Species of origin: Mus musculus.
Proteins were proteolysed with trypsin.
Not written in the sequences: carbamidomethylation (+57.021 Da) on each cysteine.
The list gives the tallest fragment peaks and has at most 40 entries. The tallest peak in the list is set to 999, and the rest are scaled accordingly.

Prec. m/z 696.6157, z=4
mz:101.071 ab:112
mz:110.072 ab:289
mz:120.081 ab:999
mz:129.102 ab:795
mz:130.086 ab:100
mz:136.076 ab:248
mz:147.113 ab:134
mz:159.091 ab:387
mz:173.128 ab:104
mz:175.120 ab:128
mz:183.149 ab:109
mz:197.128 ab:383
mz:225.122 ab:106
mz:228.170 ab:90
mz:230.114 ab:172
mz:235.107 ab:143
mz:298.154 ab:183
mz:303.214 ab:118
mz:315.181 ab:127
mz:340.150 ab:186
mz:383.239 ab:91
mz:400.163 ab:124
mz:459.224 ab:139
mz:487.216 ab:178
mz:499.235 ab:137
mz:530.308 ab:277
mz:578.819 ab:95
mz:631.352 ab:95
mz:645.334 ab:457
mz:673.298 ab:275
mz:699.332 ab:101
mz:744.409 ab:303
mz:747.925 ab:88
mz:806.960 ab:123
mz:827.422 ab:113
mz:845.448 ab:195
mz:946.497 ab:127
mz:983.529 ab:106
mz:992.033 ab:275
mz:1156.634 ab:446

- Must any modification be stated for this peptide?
  Yes, as follows: cyclisation to pyroglutamate on the N-terminus.

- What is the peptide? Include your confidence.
  (pyro)-QIDFWKPDSATQVKPLTTVDFHVK
Conf.: high

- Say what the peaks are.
  imm(Q) = 101.07; imm(H) = 110.07; imm(F) = 120.08; y1-H2O = 129.10; y1-NH3 = 130.09; y1 = 147.11; imm(W) = 159.09; a2 = 197.13; b2 = 225.12; y2-H2O = 228.17; TQ internal = 230.11; WK internal = 315.18; b3 = 340.15; y3 = 383.24; DFH internal = 400.16; a4 = 459.22; b4 = 487.22; y4 = 530.31; y10++ = 578.82; y5 = 645.33; b5 = 673.30; y6 = 744.41; y13-NH3++ = 747.93; y14++ = 806.96; y7 = 845.45; y8 = 946.50; y18-NH3++ = 983.53; y18++ = 992.03; y10 = 1156.63

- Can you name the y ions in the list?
  y1, y3, y4, y5, y6, y7, y8, y10, y14 and y18.

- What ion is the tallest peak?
  Peak at m/z 120.081, assigned imm(F): the immonium ion of phenylalanine.